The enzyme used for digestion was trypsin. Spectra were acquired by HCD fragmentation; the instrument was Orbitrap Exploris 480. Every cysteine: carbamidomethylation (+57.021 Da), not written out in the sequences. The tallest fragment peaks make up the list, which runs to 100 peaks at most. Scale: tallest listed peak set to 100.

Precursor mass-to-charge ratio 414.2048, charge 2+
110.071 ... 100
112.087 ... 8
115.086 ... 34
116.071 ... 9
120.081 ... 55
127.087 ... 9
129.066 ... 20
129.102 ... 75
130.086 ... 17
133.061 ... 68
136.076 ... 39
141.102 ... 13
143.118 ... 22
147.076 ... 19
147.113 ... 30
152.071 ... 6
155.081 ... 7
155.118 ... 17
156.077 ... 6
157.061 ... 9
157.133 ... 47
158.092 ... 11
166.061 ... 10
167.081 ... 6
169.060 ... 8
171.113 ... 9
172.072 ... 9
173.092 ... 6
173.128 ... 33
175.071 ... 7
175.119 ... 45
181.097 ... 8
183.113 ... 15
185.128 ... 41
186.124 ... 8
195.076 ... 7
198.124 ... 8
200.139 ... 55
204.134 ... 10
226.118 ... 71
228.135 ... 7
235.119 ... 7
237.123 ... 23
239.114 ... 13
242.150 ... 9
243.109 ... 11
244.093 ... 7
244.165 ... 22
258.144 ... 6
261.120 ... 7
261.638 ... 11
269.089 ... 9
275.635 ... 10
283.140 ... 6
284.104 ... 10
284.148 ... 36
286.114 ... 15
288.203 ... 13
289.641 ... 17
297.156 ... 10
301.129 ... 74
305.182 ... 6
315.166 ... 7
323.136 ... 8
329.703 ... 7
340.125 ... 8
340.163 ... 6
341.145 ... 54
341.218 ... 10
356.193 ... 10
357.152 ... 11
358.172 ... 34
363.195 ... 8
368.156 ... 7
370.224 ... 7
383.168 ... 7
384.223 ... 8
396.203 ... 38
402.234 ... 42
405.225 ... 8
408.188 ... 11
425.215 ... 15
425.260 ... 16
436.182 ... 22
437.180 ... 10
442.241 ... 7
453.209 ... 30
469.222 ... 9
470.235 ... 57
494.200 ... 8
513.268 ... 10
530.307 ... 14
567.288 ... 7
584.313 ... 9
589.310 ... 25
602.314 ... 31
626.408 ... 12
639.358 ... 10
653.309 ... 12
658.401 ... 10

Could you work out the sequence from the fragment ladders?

Precursor neutral mass is 826.395 Da (m/z 414.2048, charge state 2+).

y series from the C-terminal end, starting value H2O + H+ (19.018):
y? 133.061: +114.043 = a mass that would fit N, or G + G
y? 261.120: +128.059 = Q
y? 358.172: +97.052 = P
Step from the final y ion to the whole peptide (MH+): 469.23 = an unresolved gap

b ladder, starting at 1.007 for a proton, read from the N-terminus:
b2 185.128: +184.121 = a gap that fits A + L/I (order open)
b3 242.150: +57.022 = G
b4 356.193: +114.043 = N
b5 470.235: +114.042 = N
b6 567.288: +97.053 = P
Beyond the last b ion, up to the whole peptide (MH+, less water): 242.10 = a gap that fits N + Q (order open)

What the steps support is <184.121>GNNPQ<114.043>; they leave the rest open.

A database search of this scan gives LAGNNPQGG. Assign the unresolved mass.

The gap of 184.121 is LA, calculated 184.121.
The gap of 114.043 is GG, calculated 114.043.
The whole peptide comes to 826.393 Da, against 826.395 measured.

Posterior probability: 99%
Annotation: 133.061: y2+; 157.133: a2+; 185.128: b2+; 242.150: b3+; 243.109: y3-H2O+; 244.093: y3-NH3+; 261.120: y3+; 340.163: y4-H2O+; 341.145: y4-NH3+; 356.193: b4+; 358.172: y4+; 442.241: a5+; 453.209: b5-NH3+; 470.235: b5+; 567.288: b6+